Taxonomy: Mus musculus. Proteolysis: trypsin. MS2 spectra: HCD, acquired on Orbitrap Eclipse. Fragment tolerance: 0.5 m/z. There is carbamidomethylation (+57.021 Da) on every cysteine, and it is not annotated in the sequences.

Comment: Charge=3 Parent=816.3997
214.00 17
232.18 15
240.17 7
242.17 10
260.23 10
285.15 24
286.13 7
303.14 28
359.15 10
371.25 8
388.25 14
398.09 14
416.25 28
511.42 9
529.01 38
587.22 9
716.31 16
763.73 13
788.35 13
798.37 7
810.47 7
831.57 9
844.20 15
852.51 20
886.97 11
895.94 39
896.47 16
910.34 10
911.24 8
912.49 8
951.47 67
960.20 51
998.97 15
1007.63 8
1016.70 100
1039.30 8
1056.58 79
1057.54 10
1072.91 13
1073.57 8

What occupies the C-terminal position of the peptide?
Lysine (K)

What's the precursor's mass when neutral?
Multiplying (m/z − 1.00728) by 3 gives a neutral mass of 2446.177 Da.

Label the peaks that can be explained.
m/z 260.23: y2
m/z 587.22: y5
m/z 716.31: y6
m/z 831.57: y7
m/z 1056.58: y9
m/z 529.01: y9++
m/z 788.35: y14++
m/z 852.51: y15++
m/z 895.94: y16++
m/z 960.20: y17++
m/z 1016.70: y18++
m/z 1072.91: y19++
m/z 232.18: b3
m/z 303.14: b4
m/z 416.25: b5
m/z 242.17: y2-H2O
m/z 371.25: y3-H2O
m/z 886.97: y16-H2O++
m/z 1007.63: y18-H2O++
m/z 285.15: b4-H2O
m/z 388.25: a5
m/z 810.47: precursor-H2O+++
m/z 1057.54: y9 isotope

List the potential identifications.
- SGSALLQSQSSTEDPKDEPTELK (confidence 0.99)

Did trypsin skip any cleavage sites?
1; cleavage was missed after K16.